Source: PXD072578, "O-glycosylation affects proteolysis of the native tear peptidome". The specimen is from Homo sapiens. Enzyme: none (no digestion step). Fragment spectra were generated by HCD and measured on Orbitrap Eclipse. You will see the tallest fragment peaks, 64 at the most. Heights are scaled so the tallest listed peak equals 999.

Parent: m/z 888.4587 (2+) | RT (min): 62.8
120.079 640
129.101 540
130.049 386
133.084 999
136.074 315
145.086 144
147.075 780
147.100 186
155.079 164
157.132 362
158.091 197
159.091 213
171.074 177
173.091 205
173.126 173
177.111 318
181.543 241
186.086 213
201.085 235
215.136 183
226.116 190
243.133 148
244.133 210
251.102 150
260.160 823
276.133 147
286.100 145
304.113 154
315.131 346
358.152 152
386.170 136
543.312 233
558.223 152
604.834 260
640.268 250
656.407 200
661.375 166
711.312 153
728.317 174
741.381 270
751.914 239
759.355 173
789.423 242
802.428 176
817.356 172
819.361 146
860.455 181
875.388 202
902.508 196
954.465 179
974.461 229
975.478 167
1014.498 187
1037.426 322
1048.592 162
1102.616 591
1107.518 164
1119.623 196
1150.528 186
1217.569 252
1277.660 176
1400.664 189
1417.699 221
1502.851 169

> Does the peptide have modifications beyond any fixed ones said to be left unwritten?
Negative.

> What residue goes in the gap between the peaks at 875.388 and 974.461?
The step is 99.073; valine (V) has residue mass 99.068 and matches it.

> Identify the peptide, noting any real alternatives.
AENAGDVAFVKDVTVLQ (99%)

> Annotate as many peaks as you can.
147.075 (y1) | 260.160 (y2) | 1048.592 (y9) | 1119.623 (y10) | 201.085 (b2) | 315.131 (b3) | 386.170 (b4) | 558.223 (b6) | 728.317 (b8) | 875.388 (b9) | 974.461 (b10) | 1217.569 (b12) | 1417.699 (b14) | 130.049 (y1-NH3) | 243.133 (y2-NH3) | 1102.616 (y10-NH3) | 640.268 (b7-NH3) | 1400.664 (b14-NH3) | 173.091 (a2) | 120.079 (Imm-F)

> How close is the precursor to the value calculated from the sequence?
Error -4.1 ppm vs. calculated m/z 888.4623.